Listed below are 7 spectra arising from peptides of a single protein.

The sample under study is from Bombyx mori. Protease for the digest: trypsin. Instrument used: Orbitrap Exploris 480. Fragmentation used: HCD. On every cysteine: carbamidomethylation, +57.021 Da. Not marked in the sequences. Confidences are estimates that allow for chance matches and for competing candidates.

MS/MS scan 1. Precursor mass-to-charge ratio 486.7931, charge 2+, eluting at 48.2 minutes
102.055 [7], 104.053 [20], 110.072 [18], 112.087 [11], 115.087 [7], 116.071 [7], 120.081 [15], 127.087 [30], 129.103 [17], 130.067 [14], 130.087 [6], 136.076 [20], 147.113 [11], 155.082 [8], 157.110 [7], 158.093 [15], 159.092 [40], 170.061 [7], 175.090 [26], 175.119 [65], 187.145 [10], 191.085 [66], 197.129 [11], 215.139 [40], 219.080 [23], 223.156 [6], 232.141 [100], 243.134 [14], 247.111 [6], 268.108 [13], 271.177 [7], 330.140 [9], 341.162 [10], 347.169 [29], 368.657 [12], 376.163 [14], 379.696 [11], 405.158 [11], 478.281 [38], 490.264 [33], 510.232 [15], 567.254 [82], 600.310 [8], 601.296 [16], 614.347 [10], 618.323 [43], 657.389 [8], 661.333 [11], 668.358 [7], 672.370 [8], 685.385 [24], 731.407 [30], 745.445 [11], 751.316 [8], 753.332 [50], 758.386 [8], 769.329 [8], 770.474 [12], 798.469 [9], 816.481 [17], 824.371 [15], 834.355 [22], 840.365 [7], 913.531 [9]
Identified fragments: 175.119 (y(1) +R); 745.445 (y(7)); 816.481 (y(8) +A); 614.347 (b(6)); 685.385 (b(7) +A); 798.469 (b(8) +I); 157.110 (y(1)-H2O); 158.093 (y(1)-NH3); 271.177 (y(2)-NH3); 668.358 (b(7)-NH3); 657.389 (a(7)); 770.474 (a(8)); 478.281 (precursor-NH3++); 104.053 (imm M); 112.087 (imm R-NH3)
Putative IDs:
#1 RAALMAAIR, probability 0.99

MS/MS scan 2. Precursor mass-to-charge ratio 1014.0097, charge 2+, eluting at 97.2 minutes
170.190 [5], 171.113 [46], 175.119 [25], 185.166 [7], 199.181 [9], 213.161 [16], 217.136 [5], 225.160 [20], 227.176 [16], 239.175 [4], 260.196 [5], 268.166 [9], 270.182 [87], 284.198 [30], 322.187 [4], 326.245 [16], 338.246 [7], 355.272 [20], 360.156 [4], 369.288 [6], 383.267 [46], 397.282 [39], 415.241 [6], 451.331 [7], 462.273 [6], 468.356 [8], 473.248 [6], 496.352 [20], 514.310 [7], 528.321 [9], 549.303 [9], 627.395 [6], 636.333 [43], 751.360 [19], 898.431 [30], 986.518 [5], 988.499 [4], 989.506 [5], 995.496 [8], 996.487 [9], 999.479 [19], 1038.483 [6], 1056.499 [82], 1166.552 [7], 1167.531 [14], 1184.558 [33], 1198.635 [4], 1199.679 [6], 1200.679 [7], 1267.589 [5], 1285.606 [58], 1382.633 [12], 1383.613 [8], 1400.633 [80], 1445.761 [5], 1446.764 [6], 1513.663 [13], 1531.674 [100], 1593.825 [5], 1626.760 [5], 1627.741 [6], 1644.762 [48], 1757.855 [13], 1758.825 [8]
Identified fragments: 175.119 (y(1) +R); 462.273 (y(4) +STV); 549.303 (y(5) +S); 636.333 (y(6) +S); 751.360 (y(7) +D); 898.431 (y(8) +F); 999.479 (y(9) +T); 1056.499 (y(10) +G); 1184.558 (y(11) +Q); 1285.606 (y(12) +T); 1400.633 (y(13) +D); 1531.674 (y(14) +M); 1644.762 (y(15) +L); 1757.855 (y(16) +L); 171.113 (b(2) +VA); 270.182 (b(3) +V); 383.267 (b(4) +L); 496.352 (b(5) +L); 627.395 (b(6) +M); 1038.483 (y(10)-H2O); 1166.552 (y(11)-H2O); 1167.531 (y(11)-NH3); 1267.589 (y(12)-H2O); 1382.633 (y(13)-H2O); 1383.613 (y(13)-NH3); 1513.663 (y(14)-H2O); 1626.760 (y(15)-H2O); 1627.741 (y(15)-NH3); 355.272 (a(4)); 468.356 (a(5)); 185.166 (int(VL-CO)); 199.181 (int(LL-CO)); 213.161 (int(VL)); 227.176 (int(LL)); 284.198 (int(AVL)); 326.245 (int(VLL)); 397.282 (int(AVLL))
Putative IDs:
#1 VAVLLMDTQGTFDSSSTVR, probability 0.99

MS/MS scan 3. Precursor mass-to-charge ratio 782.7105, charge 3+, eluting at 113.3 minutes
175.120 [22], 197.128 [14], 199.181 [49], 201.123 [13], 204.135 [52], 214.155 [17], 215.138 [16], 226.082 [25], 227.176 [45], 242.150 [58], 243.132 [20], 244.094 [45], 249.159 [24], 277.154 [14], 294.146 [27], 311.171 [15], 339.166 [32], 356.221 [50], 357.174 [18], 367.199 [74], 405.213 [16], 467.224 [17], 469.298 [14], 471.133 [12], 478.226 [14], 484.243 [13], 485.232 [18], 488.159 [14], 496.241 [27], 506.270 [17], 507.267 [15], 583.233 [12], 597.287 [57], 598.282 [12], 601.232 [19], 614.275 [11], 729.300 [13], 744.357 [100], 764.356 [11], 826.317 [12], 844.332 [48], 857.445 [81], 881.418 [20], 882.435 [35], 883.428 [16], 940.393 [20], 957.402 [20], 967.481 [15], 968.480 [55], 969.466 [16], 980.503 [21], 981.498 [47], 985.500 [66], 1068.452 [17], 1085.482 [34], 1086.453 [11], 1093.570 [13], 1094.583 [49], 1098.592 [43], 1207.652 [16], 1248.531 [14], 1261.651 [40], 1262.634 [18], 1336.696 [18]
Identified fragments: 204.135 (y(2) +GK); 367.199 (y(3) +Y); 496.241 (y(4) +E); 597.287 (y(5) +T); 744.357 (y(6) +F); 857.445 (y(7) +L); 985.500 (y(8) +Q); 1098.592 (y(9) +L); 1261.651 (y(10) +Y); 244.094 (b(2) +EN); 357.174 (b(3) +L); 485.232 (b(4) +Q); 614.275 (b(5) +E); 729.300 (b(6) +D); 844.332 (b(7) +D); 957.402 (b(8) +L); 1085.482 (b(9) +Q); 1248.531 (b(10) +Y); 478.226 (y(4)-H2O); 967.481 (y(8)-H2O); 968.480 (y(8)-NH3); 484.243 (y(8)-H2O++); 226.082 (b(2)-H2O); 339.166 (b(3)-H2O); 467.224 (b(4)-H2O); 826.317 (b(7)-H2O); 940.393 (b(8)-NH3); 1068.452 (b(9)-NH3); 214.155 (int(LQ-CO)); 242.150 (int(LQ)); 249.159 (int(YL-CO)); 277.154 (int(YL)); 405.213 (int(LQY))
Putative IDs:
#1 ENLQEDDLQYLQLFTEYGK, probability 0.99

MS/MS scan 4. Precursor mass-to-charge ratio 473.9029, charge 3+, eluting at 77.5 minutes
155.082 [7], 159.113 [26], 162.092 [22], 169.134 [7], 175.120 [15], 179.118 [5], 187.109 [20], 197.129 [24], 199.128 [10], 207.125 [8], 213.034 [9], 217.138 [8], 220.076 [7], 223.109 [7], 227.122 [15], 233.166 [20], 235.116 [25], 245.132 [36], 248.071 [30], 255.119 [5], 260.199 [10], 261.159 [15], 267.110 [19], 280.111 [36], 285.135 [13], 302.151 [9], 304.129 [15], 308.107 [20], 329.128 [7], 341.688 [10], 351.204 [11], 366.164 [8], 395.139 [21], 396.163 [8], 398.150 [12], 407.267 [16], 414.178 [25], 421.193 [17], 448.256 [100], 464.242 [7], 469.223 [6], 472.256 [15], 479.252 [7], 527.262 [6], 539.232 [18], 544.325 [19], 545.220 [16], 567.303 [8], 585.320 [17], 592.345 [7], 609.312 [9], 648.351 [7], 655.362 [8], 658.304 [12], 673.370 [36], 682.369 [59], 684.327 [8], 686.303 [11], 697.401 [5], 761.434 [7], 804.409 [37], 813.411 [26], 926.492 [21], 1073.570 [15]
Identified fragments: 351.204 (y(3) +GFK); 448.256 (y(4) +P); 585.320 (y(5) +H); 682.369 (y(6) +P); 341.688 (y(6)++); 813.411 (y(7) +M); 926.492 (y(8) +L); 1073.570 (y(9) +F); 187.109 (b(2) +VS); 329.128 (b(3)-H2O); 159.113 (a(2)); 302.151 (int(PGF)); 366.164 (int(MPH)); 395.139 (int(SCF)); 421.193 (int(CFL))
Putative IDs:
#1 VSCFLMPHPGFK, probability 0.99

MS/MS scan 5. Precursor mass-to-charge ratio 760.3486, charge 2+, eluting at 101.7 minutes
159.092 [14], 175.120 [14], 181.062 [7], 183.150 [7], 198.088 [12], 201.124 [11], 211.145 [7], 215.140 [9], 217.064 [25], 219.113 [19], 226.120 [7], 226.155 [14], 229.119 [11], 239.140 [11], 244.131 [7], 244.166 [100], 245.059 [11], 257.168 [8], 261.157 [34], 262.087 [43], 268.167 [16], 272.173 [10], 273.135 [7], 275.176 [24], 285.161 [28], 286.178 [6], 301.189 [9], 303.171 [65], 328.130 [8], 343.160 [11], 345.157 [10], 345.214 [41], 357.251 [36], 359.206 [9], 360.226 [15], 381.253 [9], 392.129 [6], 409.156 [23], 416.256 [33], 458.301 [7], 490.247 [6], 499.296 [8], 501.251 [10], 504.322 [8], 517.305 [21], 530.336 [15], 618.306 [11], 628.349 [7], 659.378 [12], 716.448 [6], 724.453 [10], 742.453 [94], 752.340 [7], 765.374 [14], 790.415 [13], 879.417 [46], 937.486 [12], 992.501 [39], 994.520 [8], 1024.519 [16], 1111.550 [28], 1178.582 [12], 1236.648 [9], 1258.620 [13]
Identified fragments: 261.157 (y(2) +NK); 360.226 (y(3) +V); 530.336 (y(5) +GL); 659.378 (y(6) +E); 790.415 (y(7) +M); 937.486 (y(8) +F); 1024.519 (y(9) +S); 1111.550 (y(10) +S); 1258.620 (y(11) +F); 262.087 (b(2) +M(ox)N); 409.156 (b(3) +F); 244.131 (y(2)-NH3); 198.088 (b(2)-CH4SO); 245.059 (b(2)-NH3); 345.157 (b(3)-CH4SO); 392.129 (b(3)-NH3)
Putative IDs:
#1 M(ox)NFSSFMEGLVNK, probability 0.99

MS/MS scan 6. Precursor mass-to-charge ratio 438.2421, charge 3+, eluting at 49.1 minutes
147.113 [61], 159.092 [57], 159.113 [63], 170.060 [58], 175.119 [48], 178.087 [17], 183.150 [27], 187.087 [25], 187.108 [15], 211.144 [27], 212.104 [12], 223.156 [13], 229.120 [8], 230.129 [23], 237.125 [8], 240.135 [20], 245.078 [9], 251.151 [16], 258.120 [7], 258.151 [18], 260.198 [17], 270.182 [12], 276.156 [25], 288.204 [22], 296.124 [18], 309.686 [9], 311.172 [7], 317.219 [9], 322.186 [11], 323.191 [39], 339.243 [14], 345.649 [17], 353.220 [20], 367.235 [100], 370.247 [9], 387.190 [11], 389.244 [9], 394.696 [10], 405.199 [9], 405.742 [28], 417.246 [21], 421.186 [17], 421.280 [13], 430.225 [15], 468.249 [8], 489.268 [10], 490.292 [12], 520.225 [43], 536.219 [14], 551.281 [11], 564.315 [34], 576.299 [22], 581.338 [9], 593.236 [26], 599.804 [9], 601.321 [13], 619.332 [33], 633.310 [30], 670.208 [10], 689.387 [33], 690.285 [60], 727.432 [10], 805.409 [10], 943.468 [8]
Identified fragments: 147.113 (y(1) +K); 276.156 (y(2) +E); 405.199 (y(3) +E); 520.225 (y(4) +D); 633.310 (y(5) +I); 943.468 (y(8) +PNV); 370.247 (b(3) +QKI); 581.338 (b(5) +PN); 387.190 (y(3)-H2O); 240.135 (b(2)-NH3); 353.220 (b(3)-NH3); 564.315 (b(5)-NH3)
Putative IDs:
#1 QKIPNVIDEEK, probability 0.99
Apparently also in the isolation window: WPGDMDR (2+, m/z 438.69): 175.119 (y(1)); 421.186 (y(3)); 536.219 (y(4)); 593.236 (y(5)); 690.285 (y(6))

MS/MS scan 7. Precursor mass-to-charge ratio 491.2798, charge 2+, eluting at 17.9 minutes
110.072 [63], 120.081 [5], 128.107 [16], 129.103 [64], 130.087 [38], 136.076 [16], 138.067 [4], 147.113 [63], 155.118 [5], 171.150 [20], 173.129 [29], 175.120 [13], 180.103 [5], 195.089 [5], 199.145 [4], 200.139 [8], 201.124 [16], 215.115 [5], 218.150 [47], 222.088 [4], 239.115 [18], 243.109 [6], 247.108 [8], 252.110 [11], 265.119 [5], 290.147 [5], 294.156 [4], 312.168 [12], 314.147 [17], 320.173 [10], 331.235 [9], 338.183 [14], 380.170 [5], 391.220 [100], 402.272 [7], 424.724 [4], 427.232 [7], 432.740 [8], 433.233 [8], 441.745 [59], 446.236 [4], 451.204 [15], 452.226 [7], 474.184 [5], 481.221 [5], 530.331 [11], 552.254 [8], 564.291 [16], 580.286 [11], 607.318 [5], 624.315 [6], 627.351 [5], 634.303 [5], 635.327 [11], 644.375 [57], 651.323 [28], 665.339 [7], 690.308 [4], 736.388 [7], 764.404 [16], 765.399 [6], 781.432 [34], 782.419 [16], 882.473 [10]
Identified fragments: 147.113 (y(1) +K); 218.150 (y(2) +A); 331.235 (y(3) +L); 402.272 (y(4) +A); 530.331 (y(5) +Q); 644.375 (y(6) +N); 781.432 (y(7) +H); 391.220 (y(7)++); 882.473 (y(8) +T); 441.745 (y(8)++); 201.124 (b(2) +VT); 338.183 (b(3) +H); 452.226 (b(4) +N); 580.286 (b(5) +Q); 651.323 (b(6) +A); 764.404 (b(7) +L); 129.103 (y(1)-H2O); 130.087 (y(1)-NH3); 200.139 (y(2)-H2O); 627.351 (y(6)-NH3); 432.740 (y(8)-H2O++); 433.233 (y(8)-NH3++); 320.173 (b(3)-H2O); 173.129 (a(2)); 215.115 (int(NQ-CO)); 239.115 (int(TH)); 243.109 (int(NQ)); 252.110 (int(HN)); 314.147 (int(NQA)); 380.170 (int(HNQ)); 427.232 (int(NQAL)); 451.204 (int(HNQA)); 110.072 (imm H)
Putative IDs:
#1 VTHNQALAK, probability 0.99

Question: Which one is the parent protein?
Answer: GB1/RHD3-type G domain-containing protein (101737960, A0A8R2ANI8).

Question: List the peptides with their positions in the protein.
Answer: VAVLLMDTQGTFDSSSTVR (117-135), ENLQEDDLQYLQLFTEYGK (157-175), VSCFLMPHPGFK (241-252), RAALMAAIR (329-337), VTHNQALAK (365-373), QKIPNVIDEEK (467-477), MNFSSFMEGLVNK (508-520).

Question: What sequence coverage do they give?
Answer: 92 of the 745 residues, or 12%.